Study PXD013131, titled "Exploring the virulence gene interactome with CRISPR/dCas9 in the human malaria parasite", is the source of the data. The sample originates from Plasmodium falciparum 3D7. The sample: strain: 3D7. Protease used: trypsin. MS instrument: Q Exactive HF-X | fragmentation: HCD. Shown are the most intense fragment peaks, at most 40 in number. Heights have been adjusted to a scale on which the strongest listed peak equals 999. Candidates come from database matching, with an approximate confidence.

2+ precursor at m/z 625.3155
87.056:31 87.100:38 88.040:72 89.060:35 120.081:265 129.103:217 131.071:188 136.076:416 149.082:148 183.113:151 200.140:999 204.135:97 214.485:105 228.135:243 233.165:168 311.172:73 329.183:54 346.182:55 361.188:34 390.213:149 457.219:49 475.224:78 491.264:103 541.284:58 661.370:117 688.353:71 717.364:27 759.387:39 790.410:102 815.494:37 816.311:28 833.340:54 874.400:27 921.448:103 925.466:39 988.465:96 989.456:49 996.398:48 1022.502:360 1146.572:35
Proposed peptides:
* NITMEGLTWGK	0.99
Mods: none | Precursor mass error: -0.6 ppm | Bonds covered: 7 of 10 | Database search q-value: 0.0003 | From protein: Elongation factor 1-delta, putative (PF3D7_0319600, O97319) | Protein positions: 68-78 | Protein's organism: Plasmodium falciparum | Neutral mass: 1248.616 Da | Stretches of unproven order: N1-I2, G6-L7, G10-K11
Labelled peaks:
87.056  a1
129.103  y1-H2O
200.140  a2
204.135  y2
228.135  b2
311.172  b3-H2O
329.183  b3
346.182  internal ITM
390.213  y3
475.224  internal ITME
491.264  y4
661.370  y6
790.410  y7
921.448  y8
1022.502  y9